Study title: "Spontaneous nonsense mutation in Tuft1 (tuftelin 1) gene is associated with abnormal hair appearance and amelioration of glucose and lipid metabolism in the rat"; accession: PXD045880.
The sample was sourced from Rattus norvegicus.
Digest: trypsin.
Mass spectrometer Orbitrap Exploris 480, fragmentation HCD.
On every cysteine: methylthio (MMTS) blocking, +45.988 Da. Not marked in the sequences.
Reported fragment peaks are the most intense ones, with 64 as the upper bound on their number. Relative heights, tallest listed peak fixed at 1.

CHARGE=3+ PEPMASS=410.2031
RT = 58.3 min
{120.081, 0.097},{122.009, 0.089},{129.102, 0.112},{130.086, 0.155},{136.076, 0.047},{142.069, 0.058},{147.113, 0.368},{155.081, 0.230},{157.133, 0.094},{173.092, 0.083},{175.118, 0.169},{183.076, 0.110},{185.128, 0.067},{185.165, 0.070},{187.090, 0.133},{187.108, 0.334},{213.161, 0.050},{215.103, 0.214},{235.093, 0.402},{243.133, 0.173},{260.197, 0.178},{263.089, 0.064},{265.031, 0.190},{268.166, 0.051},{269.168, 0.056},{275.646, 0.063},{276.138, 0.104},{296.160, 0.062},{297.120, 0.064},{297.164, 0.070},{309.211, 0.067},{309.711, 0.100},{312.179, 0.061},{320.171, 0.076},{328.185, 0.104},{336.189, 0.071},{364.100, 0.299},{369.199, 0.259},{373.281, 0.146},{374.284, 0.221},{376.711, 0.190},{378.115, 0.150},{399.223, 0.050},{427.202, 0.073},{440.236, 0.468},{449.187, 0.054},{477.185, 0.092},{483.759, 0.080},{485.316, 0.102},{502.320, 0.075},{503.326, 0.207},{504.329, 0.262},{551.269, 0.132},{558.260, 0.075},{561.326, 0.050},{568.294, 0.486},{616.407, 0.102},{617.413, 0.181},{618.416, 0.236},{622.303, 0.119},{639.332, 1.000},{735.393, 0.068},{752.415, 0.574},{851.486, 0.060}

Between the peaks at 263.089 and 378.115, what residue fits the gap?
A gap of 115.026 fits aspartate (D), residue mass 115.027.

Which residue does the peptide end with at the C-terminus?
R = arginine.

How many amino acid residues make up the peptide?
Its length is 11 residues.

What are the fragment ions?
175.118 -> y1+ +R, 312.179 -> y2+ +H, 369.199 -> y3+ +G, 440.236 -> y4+ +A, 568.294 -> y5+ +Q, 639.332 -> y6+ +A, 320.171 -> y6++, 752.415 -> y7+ +L, 376.711 -> y7++, 851.486 -> y8+ +V, 483.759 -> y9++ +D, 558.260 -> y10++ +C, 263.089 -> b2+ +LC, 378.115 -> b3+ +D, 477.185 -> b4+ +V, 551.269 -> y5-NH3+, 276.138 -> y5-NH3++, 622.303 -> y6-NH3+, 735.393 -> y7-NH3+, 235.093 -> a2+, 449.187 -> a4+, 157.133 -> internal LA-CO, 185.128 -> internal LA, 185.165 -> internal VL-CO, 187.108 -> internal DV-CO, 213.161 -> internal VL, 215.103 -> internal DV, 265.031 -> internal CD, 328.185 -> internal DVL, 364.100 -> internal CDV, 399.223 -> internal DVLA

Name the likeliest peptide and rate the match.
1. LCDVLAQAGHR [99%]